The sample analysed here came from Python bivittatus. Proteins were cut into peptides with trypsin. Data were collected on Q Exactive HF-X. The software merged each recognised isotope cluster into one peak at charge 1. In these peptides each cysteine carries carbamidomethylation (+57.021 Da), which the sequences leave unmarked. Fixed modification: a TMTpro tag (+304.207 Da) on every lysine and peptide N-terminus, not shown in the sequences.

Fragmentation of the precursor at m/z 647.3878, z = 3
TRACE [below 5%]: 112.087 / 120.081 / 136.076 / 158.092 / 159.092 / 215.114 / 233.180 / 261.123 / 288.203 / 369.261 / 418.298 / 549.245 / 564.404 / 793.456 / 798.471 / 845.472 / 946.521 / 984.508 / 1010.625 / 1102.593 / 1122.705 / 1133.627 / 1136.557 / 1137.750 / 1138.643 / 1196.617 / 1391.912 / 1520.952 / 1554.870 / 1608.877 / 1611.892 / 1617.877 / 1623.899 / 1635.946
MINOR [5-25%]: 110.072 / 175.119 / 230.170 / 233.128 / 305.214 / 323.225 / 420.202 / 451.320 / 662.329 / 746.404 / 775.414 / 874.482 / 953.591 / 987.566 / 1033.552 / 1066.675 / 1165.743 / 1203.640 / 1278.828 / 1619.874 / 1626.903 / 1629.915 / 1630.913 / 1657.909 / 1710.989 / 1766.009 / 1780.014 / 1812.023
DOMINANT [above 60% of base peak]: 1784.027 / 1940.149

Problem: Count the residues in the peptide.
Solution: Length: 12 residues.

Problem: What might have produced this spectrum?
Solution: {"KTDLVIIEGMGR": "99%"}

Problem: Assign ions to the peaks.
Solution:
175.119  y1
420.202  y4
549.245  y5
662.329  y6
775.414  y7
874.482  y8
987.566  y9
1102.593  y10
1203.640  y11
369.261  b1^2+
953.591  b3
1066.675  b4
1165.743  b5
1278.828  b6
1391.912  b7
1520.952  b8
158.092  y1-NH3
215.114  y2-NH3
1137.750  a5
1940.149  precursor
112.087  imm. R-NH3
305.214  tag ion

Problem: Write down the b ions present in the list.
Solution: b1, b3, b4, b5, b6, b7 and b8.

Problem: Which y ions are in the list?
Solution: y1, y4, y5, y6, y7, y8, y9, y10 and y11.

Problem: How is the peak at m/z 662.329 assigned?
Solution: Identity of m/z 662.329: y6 - the last 6 residues (IEGMGR), charge 1+.